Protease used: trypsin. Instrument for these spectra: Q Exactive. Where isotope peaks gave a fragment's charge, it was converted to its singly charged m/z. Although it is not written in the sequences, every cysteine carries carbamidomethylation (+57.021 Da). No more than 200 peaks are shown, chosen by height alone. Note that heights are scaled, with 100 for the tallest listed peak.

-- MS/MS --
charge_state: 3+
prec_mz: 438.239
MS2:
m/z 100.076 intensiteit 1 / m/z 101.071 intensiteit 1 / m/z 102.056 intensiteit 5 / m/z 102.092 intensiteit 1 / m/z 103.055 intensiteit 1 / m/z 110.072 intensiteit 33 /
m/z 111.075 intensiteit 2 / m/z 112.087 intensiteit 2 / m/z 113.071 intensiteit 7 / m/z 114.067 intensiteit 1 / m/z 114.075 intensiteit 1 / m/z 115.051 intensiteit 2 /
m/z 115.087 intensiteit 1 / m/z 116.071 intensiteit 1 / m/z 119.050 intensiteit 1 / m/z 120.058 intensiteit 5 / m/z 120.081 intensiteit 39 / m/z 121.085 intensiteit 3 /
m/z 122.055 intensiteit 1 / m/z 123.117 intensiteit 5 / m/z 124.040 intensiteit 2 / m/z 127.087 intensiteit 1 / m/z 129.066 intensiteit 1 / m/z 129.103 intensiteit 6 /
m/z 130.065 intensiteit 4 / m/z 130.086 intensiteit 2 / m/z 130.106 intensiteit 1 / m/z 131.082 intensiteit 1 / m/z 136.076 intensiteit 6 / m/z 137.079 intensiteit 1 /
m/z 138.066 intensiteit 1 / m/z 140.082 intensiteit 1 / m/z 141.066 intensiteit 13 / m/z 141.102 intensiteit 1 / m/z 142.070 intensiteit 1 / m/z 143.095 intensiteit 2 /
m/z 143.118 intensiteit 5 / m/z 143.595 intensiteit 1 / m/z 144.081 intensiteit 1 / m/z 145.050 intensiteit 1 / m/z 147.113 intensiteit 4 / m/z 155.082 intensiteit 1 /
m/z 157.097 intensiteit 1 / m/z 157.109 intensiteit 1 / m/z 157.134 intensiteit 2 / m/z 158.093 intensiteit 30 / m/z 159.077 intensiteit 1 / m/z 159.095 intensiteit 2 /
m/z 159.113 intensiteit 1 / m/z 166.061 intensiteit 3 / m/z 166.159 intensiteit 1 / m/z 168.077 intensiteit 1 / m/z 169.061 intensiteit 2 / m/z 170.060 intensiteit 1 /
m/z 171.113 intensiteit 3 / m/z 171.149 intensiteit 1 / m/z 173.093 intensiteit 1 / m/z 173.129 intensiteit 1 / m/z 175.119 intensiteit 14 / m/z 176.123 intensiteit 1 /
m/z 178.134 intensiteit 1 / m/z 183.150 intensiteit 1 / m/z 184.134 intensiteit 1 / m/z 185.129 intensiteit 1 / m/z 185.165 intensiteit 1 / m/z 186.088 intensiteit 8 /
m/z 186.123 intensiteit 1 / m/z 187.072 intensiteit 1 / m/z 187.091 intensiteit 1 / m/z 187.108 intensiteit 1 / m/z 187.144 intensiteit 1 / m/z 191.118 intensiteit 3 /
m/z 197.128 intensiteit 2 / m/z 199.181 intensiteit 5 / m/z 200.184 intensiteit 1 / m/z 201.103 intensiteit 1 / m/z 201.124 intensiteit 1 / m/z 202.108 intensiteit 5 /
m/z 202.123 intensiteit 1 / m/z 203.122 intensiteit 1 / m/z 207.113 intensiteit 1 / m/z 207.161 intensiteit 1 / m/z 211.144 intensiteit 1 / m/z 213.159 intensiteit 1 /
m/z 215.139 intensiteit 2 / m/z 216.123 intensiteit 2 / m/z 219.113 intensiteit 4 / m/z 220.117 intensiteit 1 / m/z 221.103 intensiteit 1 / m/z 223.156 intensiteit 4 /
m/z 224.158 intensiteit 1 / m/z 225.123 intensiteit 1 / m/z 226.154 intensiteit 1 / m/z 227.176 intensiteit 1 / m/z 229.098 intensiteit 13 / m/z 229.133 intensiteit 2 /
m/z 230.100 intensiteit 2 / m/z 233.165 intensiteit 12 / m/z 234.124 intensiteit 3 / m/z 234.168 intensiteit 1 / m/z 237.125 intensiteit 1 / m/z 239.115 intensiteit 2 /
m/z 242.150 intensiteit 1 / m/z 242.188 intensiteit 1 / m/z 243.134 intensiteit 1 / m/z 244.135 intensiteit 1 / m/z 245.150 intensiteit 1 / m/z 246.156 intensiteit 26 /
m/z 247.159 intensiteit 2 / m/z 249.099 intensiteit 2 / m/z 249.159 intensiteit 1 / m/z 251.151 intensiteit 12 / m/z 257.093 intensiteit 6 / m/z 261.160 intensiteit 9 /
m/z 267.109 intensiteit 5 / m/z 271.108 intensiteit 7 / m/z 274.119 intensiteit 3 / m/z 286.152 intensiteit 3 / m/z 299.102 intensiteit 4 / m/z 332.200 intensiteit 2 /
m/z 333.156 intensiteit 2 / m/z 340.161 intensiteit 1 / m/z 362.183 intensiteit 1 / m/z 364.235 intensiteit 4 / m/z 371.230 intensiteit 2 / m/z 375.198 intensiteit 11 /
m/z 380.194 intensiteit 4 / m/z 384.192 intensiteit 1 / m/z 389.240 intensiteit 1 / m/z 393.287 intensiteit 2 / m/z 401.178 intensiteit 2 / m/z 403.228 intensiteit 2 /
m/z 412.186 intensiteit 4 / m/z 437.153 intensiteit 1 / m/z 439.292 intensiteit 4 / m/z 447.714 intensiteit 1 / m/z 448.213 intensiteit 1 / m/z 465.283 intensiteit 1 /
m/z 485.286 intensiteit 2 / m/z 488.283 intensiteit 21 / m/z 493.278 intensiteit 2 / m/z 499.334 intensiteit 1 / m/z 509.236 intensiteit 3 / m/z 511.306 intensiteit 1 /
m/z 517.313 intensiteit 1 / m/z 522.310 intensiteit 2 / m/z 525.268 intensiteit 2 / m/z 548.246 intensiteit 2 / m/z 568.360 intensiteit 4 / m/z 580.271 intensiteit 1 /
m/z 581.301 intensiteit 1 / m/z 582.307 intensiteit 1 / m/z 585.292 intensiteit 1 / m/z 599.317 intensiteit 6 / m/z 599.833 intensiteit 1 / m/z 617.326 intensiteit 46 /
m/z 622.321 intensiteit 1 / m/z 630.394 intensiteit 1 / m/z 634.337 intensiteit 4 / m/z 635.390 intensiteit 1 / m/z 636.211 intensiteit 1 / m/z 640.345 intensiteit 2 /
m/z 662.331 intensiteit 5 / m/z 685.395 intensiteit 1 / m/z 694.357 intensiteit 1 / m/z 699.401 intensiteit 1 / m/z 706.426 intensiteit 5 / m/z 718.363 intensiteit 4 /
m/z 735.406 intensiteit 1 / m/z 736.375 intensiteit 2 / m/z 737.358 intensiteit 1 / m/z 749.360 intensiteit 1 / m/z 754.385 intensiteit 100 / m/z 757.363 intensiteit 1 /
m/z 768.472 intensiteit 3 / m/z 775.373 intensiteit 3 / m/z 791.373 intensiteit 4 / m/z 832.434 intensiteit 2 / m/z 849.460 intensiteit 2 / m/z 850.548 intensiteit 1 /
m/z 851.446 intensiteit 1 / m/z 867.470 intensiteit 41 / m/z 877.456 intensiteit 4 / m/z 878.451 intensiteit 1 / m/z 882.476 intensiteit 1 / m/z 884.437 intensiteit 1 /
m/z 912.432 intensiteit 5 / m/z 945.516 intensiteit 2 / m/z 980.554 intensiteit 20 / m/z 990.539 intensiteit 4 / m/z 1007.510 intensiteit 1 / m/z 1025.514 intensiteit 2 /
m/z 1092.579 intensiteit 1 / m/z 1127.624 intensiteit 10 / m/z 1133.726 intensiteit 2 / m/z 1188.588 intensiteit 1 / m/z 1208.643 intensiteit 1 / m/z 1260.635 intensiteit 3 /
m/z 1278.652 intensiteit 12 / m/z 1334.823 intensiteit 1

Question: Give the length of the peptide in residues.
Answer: It has 11 residues.

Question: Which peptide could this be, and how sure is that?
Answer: NAFLLHELEAR (near certain)

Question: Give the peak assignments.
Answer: 175.12 = y1, 246.16 = y2, 375.20 = y3, 488.28 = y4, 617.33 = y5, 754.39 = y6, 867.47 = y7, 980.55 = y8, 1127.62 = y9, 599.83 = y10++, 186.09 = b2, 333.16 = b3, 157.11 = y1-H2O, 229.13 = y2-NH3, 599.32 = y5-H2O, 736.38 = y6-H2O, 737.36 = y6-NH3, 849.46 = y7-H2O, 168.08 = b2-H2O, 169.06 = b2-NH3, 158.09 = a2, 191.12 = internal AF-CO, 199.18 = internal LL-CO, 215.14 = internal EL-CO, 219.11 = internal AF, 223.16 = internal LH-CO, 225.12 = internal EL-H2O, 227.18 = internal LL, 233.17 = internal FL-CO, 239.12 = internal HE-CO, 243.13 = internal EL, 249.10 = internal HE-H2O, 251.15 = internal LH, 261.16 = internal FL, 267.11 = internal HE, 332.20 = internal AFL, 362.18 = internal LHE-H2O, 364.24 = internal LLH, 380.19 = internal LHE, 493.28 = internal LLHE, 509.24 = internal HELE, 511.31 = internal FLLH, 102.06 = imm(E), 110.07 = imm(H), 112.09 = imm(R-NH3), 120.08 = imm(F), 111.08 = imm(H) isotope, 121.09 = imm(F) isotope, 159.10 = a2 isotope, 176.12 = y1 isotope, 187.09 = b2 isotope, 200.18 = internal LL-CO isotope, 220.12 = internal AF isotope, 224.16 = internal LH-CO isotope, 234.17 = internal FL-CO isotope, 244.14 = internal EL isotope, 247.16 = y2 isotope

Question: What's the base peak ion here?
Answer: Identity of m/z 754.385: y6 - the last 6 residues (HELEAR), charge 1+.

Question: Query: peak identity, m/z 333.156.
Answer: m/z 333.156, ion b3, the first 3 residues (NAF), charge 1+.

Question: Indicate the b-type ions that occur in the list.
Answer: b2 and b3.